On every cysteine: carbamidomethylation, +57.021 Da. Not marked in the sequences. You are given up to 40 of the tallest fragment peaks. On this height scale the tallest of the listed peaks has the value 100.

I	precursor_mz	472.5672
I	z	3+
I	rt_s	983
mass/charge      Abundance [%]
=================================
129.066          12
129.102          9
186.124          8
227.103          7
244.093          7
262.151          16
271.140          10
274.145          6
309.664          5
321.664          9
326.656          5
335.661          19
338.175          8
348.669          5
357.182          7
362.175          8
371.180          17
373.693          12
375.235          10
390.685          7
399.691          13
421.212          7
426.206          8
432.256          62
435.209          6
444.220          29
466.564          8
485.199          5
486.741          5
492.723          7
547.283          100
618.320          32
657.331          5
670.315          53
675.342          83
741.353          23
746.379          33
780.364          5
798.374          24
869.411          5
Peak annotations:
m/z 262.151: y2 +SR
m/z 375.235: y3 +L
m/z 432.256: y4 +G
m/z 547.283: y5 +D
m/z 274.145: y5^2
m/z 618.320: y6 +A
m/z 309.664: y6^2
m/z 675.342: y7 +G
m/z 338.175: y7^2
m/z 746.379: y8 +A
m/z 373.693: y8^2
m/z 486.741: y10^2 +PE
m/z 186.124: b2 +GK
m/z 444.220: b6
m/z 271.140: b7^2 +P
m/z 670.315: b8 +E
m/z 335.661: b8^2
m/z 741.353: b9 +A
m/z 371.180: b9^2
m/z 798.374: b10 +G
m/z 399.691: b10^2
m/z 869.411: b11 +A
m/z 435.209: b11^2
m/z 492.723: b12^2 +D
m/z 657.331: y7-18
m/z 426.206: b6-18
m/z 326.656: b8-18^2
m/z 362.175: b9-18^2
m/z 780.364: b10-18
m/z 390.685: b10-18^2
m/z 466.564: precursor-18^3
m/z 129.066: int. AG
m/z 227.103: int. PE
m/z 244.093: int. GAD
Putative peptide: GKGSGGPEAGADGLSR [99%]
Elemental formula: C56H94N20O23
Calculated mass: 1414.6801 Da
Mass error: -0.2 ppm
Precursor neutral mass: 1414.680 Da
Order not fixed by the main ion series: G1-K2, G3-G6, S15-R16

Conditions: Recorded for this sample: run type: standard. How were the ions fragmented? By HCD. These are synthetic peptides, not a digest.